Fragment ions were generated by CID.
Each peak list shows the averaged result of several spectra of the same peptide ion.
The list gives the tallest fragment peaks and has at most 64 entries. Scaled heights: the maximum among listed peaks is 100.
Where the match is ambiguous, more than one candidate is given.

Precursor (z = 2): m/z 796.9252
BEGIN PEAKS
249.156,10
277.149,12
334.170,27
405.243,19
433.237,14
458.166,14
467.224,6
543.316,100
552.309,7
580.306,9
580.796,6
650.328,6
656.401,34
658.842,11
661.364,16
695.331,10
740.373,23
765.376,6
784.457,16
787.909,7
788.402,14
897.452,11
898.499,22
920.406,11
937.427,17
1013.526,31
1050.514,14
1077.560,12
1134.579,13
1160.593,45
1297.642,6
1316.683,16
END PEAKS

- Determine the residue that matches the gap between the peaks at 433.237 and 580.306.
  Between the peaks lies a gap of 147.069, matching phenylalanine (F), for which the residue mass is 147.068.

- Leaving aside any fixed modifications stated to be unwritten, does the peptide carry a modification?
  Nope.

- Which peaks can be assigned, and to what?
  249.156 [a2], 277.149 [b2], 334.170 [b3], 405.243 [a4], 433.237 [b4], 467.224 [internal YGVF], 543.316 [y5], 552.309 [a5], 580.306 [b5], 580.796 [y10++], 650.328 [y12-NH3++], 656.401 [y6], 658.842 [y12++], 695.331 [b6], 740.373 [y13++], 784.457 [y7], 787.909 [parent-H2O++], 788.402 [parent-NH3++], 898.499 [y8], 920.406 [b8-NH3], 937.427 [b8], 1013.526 [y9], 1050.514 [b9], 1160.593 [y10], 1316.683 [y12]

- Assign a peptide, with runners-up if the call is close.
  IYGVFDNQLPSALR
Posterior probability: 99%

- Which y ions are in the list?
  y5, y6, y7, y8, y9, y10, y12 and y13.